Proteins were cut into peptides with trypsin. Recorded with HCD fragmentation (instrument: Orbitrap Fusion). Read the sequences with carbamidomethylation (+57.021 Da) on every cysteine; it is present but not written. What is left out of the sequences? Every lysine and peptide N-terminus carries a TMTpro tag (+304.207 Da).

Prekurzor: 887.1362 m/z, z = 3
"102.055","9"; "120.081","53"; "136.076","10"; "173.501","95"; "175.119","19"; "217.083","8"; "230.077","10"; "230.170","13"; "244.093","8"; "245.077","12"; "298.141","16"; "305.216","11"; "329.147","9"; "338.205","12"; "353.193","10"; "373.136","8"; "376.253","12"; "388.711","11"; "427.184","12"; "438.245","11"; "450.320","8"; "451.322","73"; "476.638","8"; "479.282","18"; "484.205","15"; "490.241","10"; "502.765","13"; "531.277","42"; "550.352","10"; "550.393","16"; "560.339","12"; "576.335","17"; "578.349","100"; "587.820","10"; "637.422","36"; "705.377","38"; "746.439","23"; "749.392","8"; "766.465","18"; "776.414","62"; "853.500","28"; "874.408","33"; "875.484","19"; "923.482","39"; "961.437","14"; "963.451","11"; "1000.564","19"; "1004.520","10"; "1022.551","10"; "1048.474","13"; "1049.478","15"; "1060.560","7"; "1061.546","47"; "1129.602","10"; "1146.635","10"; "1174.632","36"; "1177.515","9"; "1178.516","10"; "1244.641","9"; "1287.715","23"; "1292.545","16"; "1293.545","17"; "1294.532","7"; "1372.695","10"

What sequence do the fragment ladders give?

Precursor m/z = 887.1362, charge = 3+, neutral mass = 2658.387 Da.

Reading from the C-terminal end, the y series starts at water plus a proton (19.018):
y1 451.322: +432.304 = K(+304.21)
y2 550.393: +99.071 = V
y3 637.422: +87.029 = S
y4 766.465: +129.043 = E
y5 853.500: +87.035 = S
y6 1000.564: +147.064 = F
y7 1129.602: +129.038 = E
y8 1244.641: +115.039 = D
y9 1372.695: +128.054 = Q
MH+ minus the last y ion: 1286.70 = an unresolved gap

The b series is read from the N-terminus and starts from a proton (1.007):
b2 479.282: +478.275 = a gap consistent with S + S, after taking off the terminal +304.21
b3 578.349: +99.067 = V
b5 746.439: +168.090 = tentatively A + P, order unknown
b6 875.484: +129.045 = E
b7 1004.520: +129.036 = E
b8 1061.546: +57.026 = G
b9 1174.632: +113.086 = L/I
b10 1287.715: +113.083 = L/I

So far the sequence reads [478.275 Da]V[168.090 Da]EEGLLQDEFSESVK, with masses in place of the unread parts. Read L as L or I.

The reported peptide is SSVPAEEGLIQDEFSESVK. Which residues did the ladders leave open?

478.275: (+304.21)-SS, 478.271 by calculation
168.090: PA, 168.090 by calculation
The whole peptide comes to 2658.389 Da, against 2658.387 measured.

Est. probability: 99%
Fragment annotation: b3 (578.35), y1 (451.32), immonium F (120.08), b8 (1061.55), y3 (637.42), b9 (1174.63), y5 (853.50), b10 (1287.72), b5 (746.44), y6 (1000.56), b6 (875.48), b2 (479.28), y4 (766.47), internal PAE (298.14), y2 (550.39), internal PAEEG (484.21), internal PAEE (427.18), internal DE (245.08), b3-H2O (560.34), tag ion (305.22), a3 (550.35), b7 (1004.52), y7 (1129.60), y9 (1372.70), a9 (1146.64), y8 (1244.64), immonium E (102.06), internal QDE (373.14), internal SE (217.08), internal QD (244.09)